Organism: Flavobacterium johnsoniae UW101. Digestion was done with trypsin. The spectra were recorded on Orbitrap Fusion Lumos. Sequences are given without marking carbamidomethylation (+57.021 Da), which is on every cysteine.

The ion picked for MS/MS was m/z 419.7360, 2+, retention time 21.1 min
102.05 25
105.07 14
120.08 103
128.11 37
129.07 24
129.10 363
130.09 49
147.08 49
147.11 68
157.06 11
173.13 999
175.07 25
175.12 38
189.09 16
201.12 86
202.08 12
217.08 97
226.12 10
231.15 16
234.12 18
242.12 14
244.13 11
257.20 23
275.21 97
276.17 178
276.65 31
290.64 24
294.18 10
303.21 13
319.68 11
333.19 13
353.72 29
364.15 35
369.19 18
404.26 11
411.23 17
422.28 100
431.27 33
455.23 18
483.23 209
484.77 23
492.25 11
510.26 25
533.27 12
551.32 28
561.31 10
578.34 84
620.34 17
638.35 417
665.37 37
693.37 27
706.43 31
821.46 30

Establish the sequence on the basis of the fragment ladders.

Neutral mass 837.457 Da (precursor m/z 419.7360, 2+).

y series | from C-terminus | start H2O + H+ (19.018):
y1 147.11: +128.09 = K
y2 275.21: +128.10 = K
y3 422.28: +147.07 = F
y4 551.32: +129.04 = E
y5 638.35: +87.03 = S
Spacing between the final y ion and MH+: 200.11 = a gap consistent with L/I + S, or T + V

These steps get as far as [200.11 Da]SEFKK, leaving the gaps open.

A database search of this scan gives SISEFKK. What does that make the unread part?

- SI: calculated 200.116, observed 200.11
Calculated mass 837.460 Da; observed 837.457 Da.

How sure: very strong
Peak identities: 102.05 immonium E; 120.08 immonium F; 129.10 y1-H2O; 130.09 y1-NH3; 147.11 y1; 173.13 a2; 189.09 int SE-CO; 201.12 b2; 217.08 int SE; 257.20 y2-H2O; 275.21 y2; 276.17 int FK; 319.68 y5^2; 364.15 int SEF; 404.26 y3-H2O; 422.28 y3; 492.25 int SEFK; 551.32 y4; 620.34 y5-H2O; 638.35 y5